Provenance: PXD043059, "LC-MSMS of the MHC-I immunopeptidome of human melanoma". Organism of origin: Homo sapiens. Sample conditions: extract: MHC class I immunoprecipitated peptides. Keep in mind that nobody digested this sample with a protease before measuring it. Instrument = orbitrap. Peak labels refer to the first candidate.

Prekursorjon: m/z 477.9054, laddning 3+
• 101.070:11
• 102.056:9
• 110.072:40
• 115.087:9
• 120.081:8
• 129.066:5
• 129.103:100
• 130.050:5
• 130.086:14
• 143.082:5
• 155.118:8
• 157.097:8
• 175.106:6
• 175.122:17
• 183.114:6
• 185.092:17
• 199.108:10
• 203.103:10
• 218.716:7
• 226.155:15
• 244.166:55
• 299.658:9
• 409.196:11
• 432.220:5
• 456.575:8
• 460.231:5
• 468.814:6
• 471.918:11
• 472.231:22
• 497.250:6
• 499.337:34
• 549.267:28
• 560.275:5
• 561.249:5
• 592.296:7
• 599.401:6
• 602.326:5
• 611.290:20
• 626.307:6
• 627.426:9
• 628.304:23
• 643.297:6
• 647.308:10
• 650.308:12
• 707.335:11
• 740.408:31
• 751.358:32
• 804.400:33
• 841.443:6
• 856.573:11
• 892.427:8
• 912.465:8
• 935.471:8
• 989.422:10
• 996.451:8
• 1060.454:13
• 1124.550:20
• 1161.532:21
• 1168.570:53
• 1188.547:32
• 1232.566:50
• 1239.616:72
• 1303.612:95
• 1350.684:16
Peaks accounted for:
- 244.166: y2 +PK
- 804.400: y6
- 1161.532: y10
- 1232.566: y11 +A
- 1303.612: y12 +A
- 628.304: b7
- 1188.547: b11
- 643.297: b12²⁺ +P
- 129.103: y1-H2O
- 130.086: y1-NH3
- 226.155: y2-H2O
- 740.408: y6-CH4SO
- 1168.570: y11-CH4SO
- 183.114: b2-NH3
- 611.290: b7-NH3
- 1124.550: b11-CH4SO
- 456.575: precursor-CH4SO³⁺
- 472.231: precursor-NH3³⁺
- 561.249: internal M(ox)RQE
- 101.070: Q immonium
- 102.056: E immonium
Candidate peptides:
* KAAGQGDM(ox)RQEPK, 99%
PTMs: oxidation on M8
Precursor error: +0.5 ppm
Bond coverage: 6 of 12
Source protein: High mobility group nucleosome-binding domain-containing protein 5 (HMGN5, P82970)
Residues: 5-17
Residues whose order the peaks leave open: G4-D7, M8-E11